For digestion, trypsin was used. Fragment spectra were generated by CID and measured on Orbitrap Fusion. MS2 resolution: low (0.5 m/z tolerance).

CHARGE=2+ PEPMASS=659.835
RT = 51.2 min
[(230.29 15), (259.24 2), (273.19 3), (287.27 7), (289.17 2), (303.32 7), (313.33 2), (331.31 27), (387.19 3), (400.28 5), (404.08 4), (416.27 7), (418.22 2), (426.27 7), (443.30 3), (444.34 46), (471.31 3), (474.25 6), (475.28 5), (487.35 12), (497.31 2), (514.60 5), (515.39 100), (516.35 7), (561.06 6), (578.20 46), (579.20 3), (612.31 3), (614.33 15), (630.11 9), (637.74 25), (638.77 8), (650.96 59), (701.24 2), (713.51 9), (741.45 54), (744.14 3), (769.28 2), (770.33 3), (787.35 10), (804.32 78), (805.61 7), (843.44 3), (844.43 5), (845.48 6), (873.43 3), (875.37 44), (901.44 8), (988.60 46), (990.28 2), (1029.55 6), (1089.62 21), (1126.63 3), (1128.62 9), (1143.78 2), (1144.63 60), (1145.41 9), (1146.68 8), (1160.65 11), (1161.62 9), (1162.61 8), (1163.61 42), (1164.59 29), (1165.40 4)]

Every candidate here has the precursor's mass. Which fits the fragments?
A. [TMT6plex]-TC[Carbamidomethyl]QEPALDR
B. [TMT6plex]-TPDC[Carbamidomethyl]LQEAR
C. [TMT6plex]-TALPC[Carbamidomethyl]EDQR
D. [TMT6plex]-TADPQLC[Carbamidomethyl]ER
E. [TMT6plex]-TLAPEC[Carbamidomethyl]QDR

It's E: [TMT6plex]-TLAPEC[Carbamidomethyl]QDR.

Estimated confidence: 99%
Ion assignments: 273.19: y2-17; 303.32: a1; 331.31: b1; 400.28: y3-18; 416.27: a2; 418.22: y3; 426.27: b2-18; 444.34: b2; 487.35: a3; 497.31: b3-18; 515.39: b3; 516.35: b3 isotope; 578.20: y4; 579.20: y4 isotope; 612.31: b4; 650.96: p-18^2; 713.51: a5; 741.45: b5; 787.35: y6-17; 804.32: y6; 875.37: y7; 901.44: b6; 988.60: y8; 1029.55: b7; 1126.63: b8-18; 1144.63: b8